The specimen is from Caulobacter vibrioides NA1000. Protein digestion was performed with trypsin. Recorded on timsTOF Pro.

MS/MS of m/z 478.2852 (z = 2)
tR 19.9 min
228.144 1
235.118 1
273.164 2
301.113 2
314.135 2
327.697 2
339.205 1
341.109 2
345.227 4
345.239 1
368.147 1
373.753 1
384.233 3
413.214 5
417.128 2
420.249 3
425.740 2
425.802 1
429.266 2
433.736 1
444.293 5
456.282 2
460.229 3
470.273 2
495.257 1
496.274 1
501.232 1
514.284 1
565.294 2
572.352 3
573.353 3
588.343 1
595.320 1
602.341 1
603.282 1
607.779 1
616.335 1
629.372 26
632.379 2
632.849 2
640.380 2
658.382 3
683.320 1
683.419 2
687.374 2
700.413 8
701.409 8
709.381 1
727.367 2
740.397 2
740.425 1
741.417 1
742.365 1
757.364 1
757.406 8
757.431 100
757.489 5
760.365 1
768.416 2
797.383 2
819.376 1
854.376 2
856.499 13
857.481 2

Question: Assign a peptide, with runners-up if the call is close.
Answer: VVGAGQVVAR (confidence 0.99)

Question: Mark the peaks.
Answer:
228.144  y2-H2O
345.227  y3
444.293  y4
495.257  b6-NH3
572.352  y5
629.372  y6
700.413  y7
757.431  y8
856.499  y9

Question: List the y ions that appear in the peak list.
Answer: y3, y4, y5, y6, y7, y8 and y9.